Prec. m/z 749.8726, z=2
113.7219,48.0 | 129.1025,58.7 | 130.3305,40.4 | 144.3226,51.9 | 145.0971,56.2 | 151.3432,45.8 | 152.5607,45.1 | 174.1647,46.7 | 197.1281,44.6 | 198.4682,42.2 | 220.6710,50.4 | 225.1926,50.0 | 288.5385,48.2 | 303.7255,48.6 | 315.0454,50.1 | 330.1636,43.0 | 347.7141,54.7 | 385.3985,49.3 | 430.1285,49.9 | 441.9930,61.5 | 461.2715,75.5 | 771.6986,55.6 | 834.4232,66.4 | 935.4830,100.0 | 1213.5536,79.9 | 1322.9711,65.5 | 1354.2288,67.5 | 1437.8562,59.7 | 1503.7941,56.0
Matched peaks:
129.10	y1-H2O
145.10	a2
330.16	internal-TID
461.27	y4
834.42	y8
935.48	y9
1213.55	y11
Suggested sequence: ATIDYTSNTANVTK 0.90
Chemical formula: C63H103N17O25 | Mass error: -0.3 ppm | Bonds covered: 4 of 13 | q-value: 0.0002 | From protein: Fucose-1-phosphate guanylyltransferase (FPGT, A0A671UVX4) | Neutral mass: 1497.731 Da

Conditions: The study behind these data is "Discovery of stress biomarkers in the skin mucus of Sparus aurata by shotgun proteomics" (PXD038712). The origin of the sample is Sparus aurata. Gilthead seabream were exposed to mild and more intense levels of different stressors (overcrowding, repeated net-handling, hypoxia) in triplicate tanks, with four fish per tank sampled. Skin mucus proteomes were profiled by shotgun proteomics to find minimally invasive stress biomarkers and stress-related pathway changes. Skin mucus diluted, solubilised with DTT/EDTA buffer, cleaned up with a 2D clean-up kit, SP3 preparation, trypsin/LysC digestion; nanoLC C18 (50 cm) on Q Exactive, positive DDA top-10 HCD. The sample: material: skin mucus; treatment: hypoxia. Cleaved with trypsin. Measured on Q Exactive.